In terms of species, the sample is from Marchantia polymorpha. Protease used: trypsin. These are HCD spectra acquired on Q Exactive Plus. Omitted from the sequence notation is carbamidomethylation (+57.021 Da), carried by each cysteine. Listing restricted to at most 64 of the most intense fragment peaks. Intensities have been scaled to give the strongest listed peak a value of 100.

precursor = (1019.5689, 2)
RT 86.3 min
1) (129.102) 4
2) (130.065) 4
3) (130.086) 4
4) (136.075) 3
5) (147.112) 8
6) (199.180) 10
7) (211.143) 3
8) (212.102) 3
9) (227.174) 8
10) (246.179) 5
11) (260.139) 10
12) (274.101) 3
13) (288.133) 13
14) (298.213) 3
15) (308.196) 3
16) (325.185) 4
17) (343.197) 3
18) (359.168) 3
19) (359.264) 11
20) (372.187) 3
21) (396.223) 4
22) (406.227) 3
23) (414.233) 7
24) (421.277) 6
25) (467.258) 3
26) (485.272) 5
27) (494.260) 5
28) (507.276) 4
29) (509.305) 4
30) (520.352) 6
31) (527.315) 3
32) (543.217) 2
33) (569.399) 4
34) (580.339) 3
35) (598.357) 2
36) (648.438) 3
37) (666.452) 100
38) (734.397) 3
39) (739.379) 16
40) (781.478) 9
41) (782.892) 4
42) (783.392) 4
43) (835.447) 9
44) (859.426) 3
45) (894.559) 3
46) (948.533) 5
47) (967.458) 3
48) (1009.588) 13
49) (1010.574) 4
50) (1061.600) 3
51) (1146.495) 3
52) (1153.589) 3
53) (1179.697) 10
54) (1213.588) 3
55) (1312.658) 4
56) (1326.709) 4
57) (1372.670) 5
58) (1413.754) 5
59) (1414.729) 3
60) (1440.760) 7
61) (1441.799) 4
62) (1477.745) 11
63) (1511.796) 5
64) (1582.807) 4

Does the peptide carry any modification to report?
Yes. Reportable: oxidation on M9.

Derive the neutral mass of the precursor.
Take the m/z, subtract 1.00728, multiply what remains by 2, and you get 2037.123 Da.

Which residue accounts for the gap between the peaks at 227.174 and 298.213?
Between the peaks lies a gap of 71.039, matching alanine (A), for which the residue mass is 71.037.

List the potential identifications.
IIAGTAANM[Oxidation]GIDIDPPILVK
Chance of being right: 99%

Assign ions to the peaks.
666.45 y6+
1009.59 y9+
359.26 y3+
1179.70 y11+
199.18 a2+
781.48 y7+
227.17 b2+
147.11 y1+
1440.76 y13+
421.28 int PPIL
246.18 y2+
1511.80 y14+
1372.67 b14+
509.31 b6-H2O+
569.40 y5+
1326.71 y12+
129.10 y1-H2O+
130.09 y1-NH3+
859.43 b9+
308.20 int PPI
580.34 b7-H2O+
527.32 b6+
894.56 y8+
343.20 int IAGT
298.21 b3+
211.14 int PI
598.36 b7+
Probably co-isolated: TWADSPGDM[Oxidation]ILTNLTTGTK/2 at m/z 1019.49, with b2+ 288.13, b3+ 359.17, y4+ 406.23, y5+ 507.28, y7+ 734.40, y8+ 835.45, y9+ 948.53, y14+ 1477.75